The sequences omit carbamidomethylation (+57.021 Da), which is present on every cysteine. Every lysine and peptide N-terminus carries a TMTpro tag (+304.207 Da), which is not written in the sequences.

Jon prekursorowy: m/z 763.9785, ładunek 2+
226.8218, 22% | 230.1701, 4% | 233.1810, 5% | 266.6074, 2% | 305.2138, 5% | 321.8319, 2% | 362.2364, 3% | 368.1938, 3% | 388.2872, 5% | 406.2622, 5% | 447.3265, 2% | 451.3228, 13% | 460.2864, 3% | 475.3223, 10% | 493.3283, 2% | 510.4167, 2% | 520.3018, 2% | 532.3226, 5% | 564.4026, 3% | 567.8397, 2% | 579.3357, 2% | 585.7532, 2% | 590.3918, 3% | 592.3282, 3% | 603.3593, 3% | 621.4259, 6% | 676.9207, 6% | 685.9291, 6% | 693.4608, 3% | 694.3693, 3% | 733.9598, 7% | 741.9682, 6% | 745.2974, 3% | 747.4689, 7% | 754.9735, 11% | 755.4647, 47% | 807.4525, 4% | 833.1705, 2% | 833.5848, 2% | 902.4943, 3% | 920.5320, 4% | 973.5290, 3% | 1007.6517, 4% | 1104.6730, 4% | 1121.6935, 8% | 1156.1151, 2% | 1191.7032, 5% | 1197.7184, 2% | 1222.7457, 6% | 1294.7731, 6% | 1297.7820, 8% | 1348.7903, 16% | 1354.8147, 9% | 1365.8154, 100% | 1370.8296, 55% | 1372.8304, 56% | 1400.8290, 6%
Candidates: {"TNSSIIKR": 0.99}
Mass error: -0.8 ppm; Intensity explained: 21%; Bonds covered: 6 of 7; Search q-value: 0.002; Protein's organism: Bdellovibrio bacteriovorus; Precursor neutral mass: 1525.942 Da
Ions assigned:
226.8218, 22% unassigned | 230.1701, 4% unassigned | 233.1810, 5% unassigned | 266.6074, 2% unassigned | 305.2138, 5% whole tag | 321.8319, 2% unassigned | 362.2364, 3% unassigned | 368.1938, 3% unassigned | 388.2872, 5% unassigned | 406.2622, 5% b1 | 447.3265, 2% unassigned | 451.3228, 13% unassigned | 460.2864, 3% unassigned | 475.3223, 10% unassigned | 493.3283, 2% unassigned | 510.4167, 2% unassigned | 520.3018, 2% b2 | 532.3226, 5% unassigned | 564.4026, 3% unassigned | 567.8397, 2% unassigned | 579.3357, 2% a3 | 585.7532, 2% unassigned | 590.3918, 3% y2-17 | 592.3282, 3% unassigned | 603.3593, 3% unassigned | 621.4259, 6% unassigned | 676.9207, 6% b7^2 | 685.9291, 6% unassigned | 693.4608, 3% unassigned | 694.3693, 3% b4 | 733.9598, 7% unassigned | 741.9682, 6% unassigned | 745.2974, 3% unassigned | 747.4689, 7% unassigned | 754.9735, 11% prec-18^2 | 755.4647, 47% prec-17^2 | 807.4525, 4% b5 | 833.1705, 2% unassigned | 833.5848, 2% y4 | 902.4943, 3% unassigned | 920.5320, 4% b6 | 973.5290, 3% unassigned | 1007.6517, 4% y6 | 1104.6730, 4% y7-17 | 1121.6935, 8% y7 | 1156.1151, 2% unassigned | 1191.7032, 5% unassigned | 1197.7184, 2% unassigned | 1222.7457, 6% unassigned | 1294.7731, 6% unassigned | 1297.7820, 8% unassigned | 1348.7903, 16% unassigned | 1354.8147, 9% unassigned | 1365.8154, 100% unassigned | 1370.8296, 55% unassigned | 1372.8304, 56% unassigned | 1400.8290, 6% unassigned

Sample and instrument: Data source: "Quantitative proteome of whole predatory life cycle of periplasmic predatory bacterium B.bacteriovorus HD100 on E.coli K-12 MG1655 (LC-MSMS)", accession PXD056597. Species of origin: Bdellovibrio bacteriovorus HD100. Sample conditions: strain: HD100 and K-12 MG1655; material: cell pellet; genotype: wild type; medium: Ca/HEPES buffer. Cleaved with trypsin. The data come from Orbitrap Fusion Lumos.